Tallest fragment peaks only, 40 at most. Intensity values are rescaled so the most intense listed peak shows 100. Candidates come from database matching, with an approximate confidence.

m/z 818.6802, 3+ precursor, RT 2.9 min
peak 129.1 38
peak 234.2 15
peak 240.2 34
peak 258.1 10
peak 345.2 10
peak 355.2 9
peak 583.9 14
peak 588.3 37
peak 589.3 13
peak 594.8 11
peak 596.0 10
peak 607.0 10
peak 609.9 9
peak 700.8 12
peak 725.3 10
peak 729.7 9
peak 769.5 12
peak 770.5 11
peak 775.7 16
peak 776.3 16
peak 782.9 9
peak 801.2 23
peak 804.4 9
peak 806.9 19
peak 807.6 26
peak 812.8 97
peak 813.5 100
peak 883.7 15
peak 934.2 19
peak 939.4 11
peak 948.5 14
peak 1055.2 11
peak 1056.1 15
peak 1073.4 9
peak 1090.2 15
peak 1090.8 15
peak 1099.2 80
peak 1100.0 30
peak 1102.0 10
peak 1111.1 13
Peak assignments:
m/z 234.2: y2 +SK
m/z 588.3: y5 +PQE
m/z 725.3: y6 +H
m/z 883.7: y16++
m/z 1099.2: y20++
m/z 775.7: y21+++ +K
m/z 258.1: b2 +EK
m/z 776.3: b7
m/z 934.2: b17++
m/z 1111.1: b20++ +PQE
m/z 129.1: y1-H2O
m/z 1090.2: y20-H2O++
m/z 240.2: b2-H2O
m/z 1102.0: b20-H2O++
m/z 812.8: prec-H2O+++
m/z 589.3: y5 13C
Candidate: EKSSQESGEETGSQENHPQESK + a sodium ion in place of a proton (+21.982 Da) (site open) - 40%; alternatively anything else - 60%

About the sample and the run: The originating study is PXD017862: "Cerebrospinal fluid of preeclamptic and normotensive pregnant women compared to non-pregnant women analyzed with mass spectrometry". Sample source (organism): Homo sapiens. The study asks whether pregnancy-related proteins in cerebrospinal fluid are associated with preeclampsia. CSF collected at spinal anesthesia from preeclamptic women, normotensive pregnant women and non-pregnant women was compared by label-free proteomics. Sample details: material: cerebrospinal fluid. Peptides were generated by digestion with trypsin. The instrument was Orbitrap Fusion Lumos, and the fragmentation method was HCD. Expect fragment mass errors of up to 0.5 m/z.